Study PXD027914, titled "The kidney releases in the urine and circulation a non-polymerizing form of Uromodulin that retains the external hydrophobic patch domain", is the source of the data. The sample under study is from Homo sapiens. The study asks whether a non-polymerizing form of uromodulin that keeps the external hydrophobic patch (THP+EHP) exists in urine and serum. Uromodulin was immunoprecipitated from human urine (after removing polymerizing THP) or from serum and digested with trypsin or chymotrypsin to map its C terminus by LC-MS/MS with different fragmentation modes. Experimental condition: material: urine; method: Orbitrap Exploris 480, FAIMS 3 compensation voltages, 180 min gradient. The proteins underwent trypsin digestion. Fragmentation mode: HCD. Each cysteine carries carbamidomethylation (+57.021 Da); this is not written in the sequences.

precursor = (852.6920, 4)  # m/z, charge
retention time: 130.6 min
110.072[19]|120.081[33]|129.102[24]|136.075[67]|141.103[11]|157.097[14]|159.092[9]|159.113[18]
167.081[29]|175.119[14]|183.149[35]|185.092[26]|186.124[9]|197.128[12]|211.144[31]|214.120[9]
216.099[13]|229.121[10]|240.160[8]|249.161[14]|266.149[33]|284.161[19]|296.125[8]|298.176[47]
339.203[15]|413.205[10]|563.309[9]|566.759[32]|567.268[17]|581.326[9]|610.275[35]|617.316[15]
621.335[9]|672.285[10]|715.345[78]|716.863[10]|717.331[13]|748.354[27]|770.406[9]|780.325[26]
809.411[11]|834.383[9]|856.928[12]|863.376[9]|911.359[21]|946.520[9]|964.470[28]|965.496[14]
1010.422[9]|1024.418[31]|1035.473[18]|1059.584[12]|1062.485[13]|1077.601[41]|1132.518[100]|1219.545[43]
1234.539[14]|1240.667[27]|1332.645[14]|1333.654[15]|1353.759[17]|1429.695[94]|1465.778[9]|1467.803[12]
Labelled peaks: y1+ 175.12 | y5+ 617.32 | y6+ 748.35 | y7+ 863.38 | y9+ 1035.47 | y10+ 1132.52 | y10++ 566.76 | y11+ 1219.55 | y11++ 610.28 | y12+ 1332.65 | y13+ 1429.70 | y13++ 715.35 | y16++ 856.93 | b2+ 216.10 | b10+ 1077.60 | b11+ 1240.67 | b12+ 1353.76 | b14+ 1467.80 | b9-H2O+ 946.52 | b10-H2O+ 1059.58 | internal-GV-CO 129.10 | internal-GV 157.10 | internal-PS-H2O 167.08 | internal-PL-CO 183.15 | internal-PS 185.09 | internal-VP 197.13 | internal-PL 211.14 | internal-GGV 214.12 | internal-PSV-H2O 266.15 | internal-PSV 284.16 | internal-PLS 298.18 | internal-VEPS 413.21 | internal-PSVPLS 581.33 | immonium H 110.07 | immonium F 120.08 | immonium Y 136.08 | y12+ isotope 1333.65
Likeliest peptide: SQGLNLHTLLYLGGVEPSVPLSPATN(+0.98)MSAHFR
ID confidence: 0.90
Alternative assignments: none in contention
PTMs: deamidation on N26
Chemical formula: C152H239N41O46S
Monoisotopic mass: 3406.7344 Da
Error: +1.3 ppm
Matched intensity: 74%
Backbone bonds with an ion: 15 of 31
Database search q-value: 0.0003
Source protein: Basement membrane-specific heparan sulfate proteoglycan core protein (HSPG2, P98160)
Location: 4043-4074
Precursor neutral mass: 3406.739 Da
Order not fixed by the main ion series: S1-Q2, G3-L10, V15-E16, P17-V19, A24-T25, S28-F31